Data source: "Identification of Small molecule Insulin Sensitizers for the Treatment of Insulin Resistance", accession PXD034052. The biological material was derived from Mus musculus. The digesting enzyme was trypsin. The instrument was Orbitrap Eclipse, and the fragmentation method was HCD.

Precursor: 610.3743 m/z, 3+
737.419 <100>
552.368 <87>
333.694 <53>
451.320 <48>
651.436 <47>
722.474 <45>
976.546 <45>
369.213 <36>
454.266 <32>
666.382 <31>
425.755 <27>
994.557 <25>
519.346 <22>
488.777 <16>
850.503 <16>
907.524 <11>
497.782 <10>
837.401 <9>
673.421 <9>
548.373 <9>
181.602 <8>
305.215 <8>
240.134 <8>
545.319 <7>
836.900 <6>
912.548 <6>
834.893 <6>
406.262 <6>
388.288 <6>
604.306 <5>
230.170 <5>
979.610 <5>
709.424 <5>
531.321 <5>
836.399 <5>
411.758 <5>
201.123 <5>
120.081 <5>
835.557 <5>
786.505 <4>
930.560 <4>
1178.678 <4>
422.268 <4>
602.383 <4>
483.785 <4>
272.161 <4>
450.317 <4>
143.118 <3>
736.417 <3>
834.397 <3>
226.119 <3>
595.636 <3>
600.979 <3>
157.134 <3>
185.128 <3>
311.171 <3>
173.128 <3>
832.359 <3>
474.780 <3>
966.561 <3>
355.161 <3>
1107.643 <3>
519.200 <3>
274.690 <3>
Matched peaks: 451.32 y1 +K[TMTpro]; 552.37 y2 +T; 651.44 y3 +V; 722.47 y4 +A; 835.56 y5 +L; 979.61 y7 +GS; 406.26 b1 +[TMTpro]-T; 519.35 b2 +L; 666.38 b3 +M[Oxidation]; 737.42 b4 +A; 850.50 b5 +L; 907.52 b6 +G; 994.56 b7 +S; 1107.64 b8 +L; 1178.68 b9 +A; 602.38 b3-CH4SO; 673.42 b4-CH4SO; 786.51 b5-CH4SO; 930.56 b7-CH4SO; 976.55 b7-H2O; 709.42 a4; 966.56 a7; 157.13 int(AL-CO); 173.13 int(SL-CO); 185.13 int(AL); 201.12 int(SL); 272.16 int(SLA); 305.22 intact tag
Candidate: [TMTpro]-TLM[Oxidation]ALGSLAVTK[TMTpro] - 99%
Modifications: a TMTpro tag on the N-terminus, oxidation on M3 and a TMTpro tag on K12
Formula: C69[13C]14H147N15[15N]4O23S
Mass error: +1.2 ppm
Bonds covered: 11 of 11
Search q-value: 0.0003
Protein match: Transgelin (Tagln, P37804)
Protein positions: 129-140
Residues the ladder does not order: none